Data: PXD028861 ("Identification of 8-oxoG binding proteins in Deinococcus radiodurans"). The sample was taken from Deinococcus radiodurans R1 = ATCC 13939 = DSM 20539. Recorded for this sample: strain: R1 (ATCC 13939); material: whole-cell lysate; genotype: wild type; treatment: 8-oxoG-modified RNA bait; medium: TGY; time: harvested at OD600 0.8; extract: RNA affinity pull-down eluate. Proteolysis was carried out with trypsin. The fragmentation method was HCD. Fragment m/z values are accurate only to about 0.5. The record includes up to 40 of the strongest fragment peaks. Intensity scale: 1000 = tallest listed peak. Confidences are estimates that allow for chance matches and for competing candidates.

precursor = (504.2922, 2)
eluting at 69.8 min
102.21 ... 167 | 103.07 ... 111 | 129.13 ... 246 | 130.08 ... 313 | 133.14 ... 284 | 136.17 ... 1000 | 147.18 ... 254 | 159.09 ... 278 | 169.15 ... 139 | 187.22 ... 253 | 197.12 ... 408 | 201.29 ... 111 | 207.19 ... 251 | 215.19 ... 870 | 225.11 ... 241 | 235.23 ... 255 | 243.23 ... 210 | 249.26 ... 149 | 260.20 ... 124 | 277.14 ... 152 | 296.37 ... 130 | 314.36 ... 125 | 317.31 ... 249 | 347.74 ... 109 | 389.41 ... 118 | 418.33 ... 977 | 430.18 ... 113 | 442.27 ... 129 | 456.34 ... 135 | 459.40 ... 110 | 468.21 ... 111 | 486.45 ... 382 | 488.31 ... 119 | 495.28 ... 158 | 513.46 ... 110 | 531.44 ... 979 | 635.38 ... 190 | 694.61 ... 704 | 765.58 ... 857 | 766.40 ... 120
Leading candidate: ELAYLTGLK, confident, 99%
Precursor mass error: -0.0 ppm
Bonds covered: 7 of 8
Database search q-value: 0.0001
Protein: DNA topoisomerase (ATP-hydrolyzing) (DR_0906, Q9RVW5)
Protein positions: 205-213
Peak identities:
102.21 ... 167 a1 | 103.07 ... 111 none | 129.13 ... 246 y1-H2O | 130.08 ... 313 none | 133.14 ... 284 none | 136.17 ... 1000 immonium Y | 147.18 ... 254 y1 | 159.09 ... 278 none | 169.15 ... 139 none | 187.22 ... 253 none | 197.12 ... 408 none | 201.29 ... 111 none | 207.19 ... 251 none | 215.19 ... 870 a2 | 225.11 ... 241 b2-H2O | 235.23 ... 255 none | 243.23 ... 210 b2 | 249.26 ... 149 none | 260.20 ... 124 y2 | 277.14 ... 152 none | 296.37 ... 130 none | 314.36 ... 125 b3 | 317.31 ... 249 y3 | 347.74 ... 109 none | 389.41 ... 118 none | 418.33 ... 977 y4 | 430.18 ... 113 none | 442.27 ... 129 none | 456.34 ... 135 none | 459.40 ... 110 b4-H2O | 468.21 ... 111 none | 486.45 ... 382 none | 488.31 ... 119 none | 495.28 ... 158 precursor-H2O++ | 513.46 ... 110 y5-H2O | 531.44 ... 979 y5 | 635.38 ... 190 none | 694.61 ... 704 y6 | 765.58 ... 857 y7 | 766.40 ... 120 y7 isotope